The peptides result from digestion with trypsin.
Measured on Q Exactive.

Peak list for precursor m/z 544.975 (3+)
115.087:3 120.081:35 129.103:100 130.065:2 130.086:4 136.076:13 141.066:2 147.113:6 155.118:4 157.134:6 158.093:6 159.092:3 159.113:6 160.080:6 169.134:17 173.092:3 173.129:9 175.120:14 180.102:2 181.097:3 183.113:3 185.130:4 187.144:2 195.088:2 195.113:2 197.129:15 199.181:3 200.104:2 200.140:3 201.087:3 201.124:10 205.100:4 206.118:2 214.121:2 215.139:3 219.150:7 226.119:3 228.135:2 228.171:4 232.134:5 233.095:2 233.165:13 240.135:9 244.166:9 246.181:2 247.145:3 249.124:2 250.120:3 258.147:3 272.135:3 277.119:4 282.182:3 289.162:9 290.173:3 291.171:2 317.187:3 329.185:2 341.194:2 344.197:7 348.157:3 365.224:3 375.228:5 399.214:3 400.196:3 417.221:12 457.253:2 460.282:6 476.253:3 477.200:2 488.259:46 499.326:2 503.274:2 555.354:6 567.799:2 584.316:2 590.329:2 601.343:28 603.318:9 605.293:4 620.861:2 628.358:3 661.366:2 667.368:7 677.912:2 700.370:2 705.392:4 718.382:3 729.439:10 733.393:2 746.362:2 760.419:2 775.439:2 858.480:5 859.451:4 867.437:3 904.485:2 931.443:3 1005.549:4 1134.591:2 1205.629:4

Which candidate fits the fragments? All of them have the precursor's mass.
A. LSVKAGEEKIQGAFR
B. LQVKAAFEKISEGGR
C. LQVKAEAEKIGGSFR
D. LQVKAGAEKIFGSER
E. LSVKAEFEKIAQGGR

Option E. The b and y ion matches total 10 for A, 3 for B, 2 for C, 2 for D and 20 for E.

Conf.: near certain, 99%
Marked peaks: 175.12 y1; 289.16 y3; 417.22 y4; 488.26 y5; 601.34 y6; 729.44 y7; 365.22 y7²⁺; 858.48 y8; 1005.55 y9; 503.27 y9²⁺; 1134.59 y10; 567.80 y10²⁺; 1205.63 y11; 603.32 y11²⁺; 667.37 y12²⁺; 760.42 y14²⁺; 201.12 b2; 499.33 b5; 775.44 b7; 904.49 b8; 158.09 y1-NH3; 272.14 y3-NH3; 399.21 y4-H2O; 400.20 y4-NH3; 584.32 y6-NH3; 183.11 b2-H2O; 282.18 b3-H2O; 173.13 a2; 329.19 internal KAE; 348.16 internal AEF; 476.25 internal KAEF; 477.20 internal AEFE; 120.08 imm F